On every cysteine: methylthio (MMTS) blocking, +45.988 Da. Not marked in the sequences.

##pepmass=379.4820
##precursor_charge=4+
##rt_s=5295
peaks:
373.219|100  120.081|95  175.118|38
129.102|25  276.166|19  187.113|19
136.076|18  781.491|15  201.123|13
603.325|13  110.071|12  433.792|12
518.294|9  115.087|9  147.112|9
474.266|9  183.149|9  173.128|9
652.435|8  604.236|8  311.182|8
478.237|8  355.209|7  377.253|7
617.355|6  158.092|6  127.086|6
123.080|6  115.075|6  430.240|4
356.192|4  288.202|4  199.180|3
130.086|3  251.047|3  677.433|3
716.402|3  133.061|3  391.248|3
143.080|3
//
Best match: NKKPISLIFTPTR (confidence 90%)
Modified residues: none
Molecular formula: C70H119N19O18
Monoisotopic mass: 1513.8980 Da
Mass error: +0.6 ppm
Matched intensity: 65%
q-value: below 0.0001
Source protein: ATP-dependent RNA helicase MAK5 (MAK5, P38112)
Position in protein: 241-253
Precursor neutral mass: 1513.899 Da
Residues whose order the peaks leave open: N1-L7, I8-F9
Fragment assignments: y1 = 175.118 | y2 = 276.166 | y3 = 373.219 | y3++ = 187.113 | y4 = 474.266 | b7 = 781.491 | b7++ = 391.248 | y1-NH3 = 158.092 | y3-H2O = 355.209 | y3-NH3 = 356.192 | y5-H2O = 603.325 | y6-H2O = 716.402 | int IS-CO = 173.128 | int IS = 201.123 | immonium F = 120.081

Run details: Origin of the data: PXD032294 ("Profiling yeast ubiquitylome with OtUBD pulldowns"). Sample organism: Saccharomyces cerevisiae. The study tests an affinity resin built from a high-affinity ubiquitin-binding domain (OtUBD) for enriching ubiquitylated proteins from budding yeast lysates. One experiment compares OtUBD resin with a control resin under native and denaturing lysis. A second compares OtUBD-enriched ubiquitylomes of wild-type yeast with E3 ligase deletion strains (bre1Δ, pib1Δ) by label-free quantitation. Conditions of this sample: material: whole cell lysate, affinity pulldown eluate; medium: YPD; time: mid-exponential phase. The protein sample was treated with trypsin for digestion. Instrument | Q Exactive.